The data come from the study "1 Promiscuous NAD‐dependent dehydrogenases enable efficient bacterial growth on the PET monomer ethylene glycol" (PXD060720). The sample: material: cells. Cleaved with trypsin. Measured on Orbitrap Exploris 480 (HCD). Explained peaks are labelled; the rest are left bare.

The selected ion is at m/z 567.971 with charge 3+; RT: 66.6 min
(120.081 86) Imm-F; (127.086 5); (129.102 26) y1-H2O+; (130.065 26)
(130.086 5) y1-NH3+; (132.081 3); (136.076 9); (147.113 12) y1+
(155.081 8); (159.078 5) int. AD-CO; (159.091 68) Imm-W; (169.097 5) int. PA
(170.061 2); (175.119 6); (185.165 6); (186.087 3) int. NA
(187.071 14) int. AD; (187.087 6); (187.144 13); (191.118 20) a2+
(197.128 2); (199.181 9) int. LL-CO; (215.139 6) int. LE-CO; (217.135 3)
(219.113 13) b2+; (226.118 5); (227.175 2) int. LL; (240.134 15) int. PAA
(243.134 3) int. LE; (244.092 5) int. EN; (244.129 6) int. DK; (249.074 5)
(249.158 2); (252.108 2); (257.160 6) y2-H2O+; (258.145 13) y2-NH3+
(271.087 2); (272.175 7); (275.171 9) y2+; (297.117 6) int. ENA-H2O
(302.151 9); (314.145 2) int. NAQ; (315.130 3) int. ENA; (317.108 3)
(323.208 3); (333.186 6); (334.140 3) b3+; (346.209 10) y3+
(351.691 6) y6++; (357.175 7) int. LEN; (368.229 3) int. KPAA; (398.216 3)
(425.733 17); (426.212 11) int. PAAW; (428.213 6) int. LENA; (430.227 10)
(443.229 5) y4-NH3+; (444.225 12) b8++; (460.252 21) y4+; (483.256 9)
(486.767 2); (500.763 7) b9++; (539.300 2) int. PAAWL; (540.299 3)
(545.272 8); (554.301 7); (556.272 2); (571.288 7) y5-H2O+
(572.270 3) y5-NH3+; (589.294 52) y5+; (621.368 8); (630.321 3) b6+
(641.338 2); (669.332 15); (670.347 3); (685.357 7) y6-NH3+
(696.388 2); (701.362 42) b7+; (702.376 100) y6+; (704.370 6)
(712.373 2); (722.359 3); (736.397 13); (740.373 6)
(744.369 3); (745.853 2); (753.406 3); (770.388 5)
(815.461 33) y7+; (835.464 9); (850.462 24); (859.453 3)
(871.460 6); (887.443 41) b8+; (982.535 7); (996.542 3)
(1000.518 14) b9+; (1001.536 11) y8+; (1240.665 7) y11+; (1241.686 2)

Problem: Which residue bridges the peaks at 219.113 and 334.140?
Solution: The gap comes to 115.027. The residue that fits is aspartate (D), residue mass 115.027.

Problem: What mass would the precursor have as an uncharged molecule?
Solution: In daltons, 1700.891, from (m/z − 1.00728) × 3.

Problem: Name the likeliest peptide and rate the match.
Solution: FADKPAAWLLENAQK (confidence 99%)
Another precursor seems to contribute: GPFVDAYVLR (2+, m/z 568.81): b2+ 155.08, y1+ 175.12, b3+ 302.15, y5+ 621.37, y6+ 736.40, y7+ 835.46, y8+ 982.54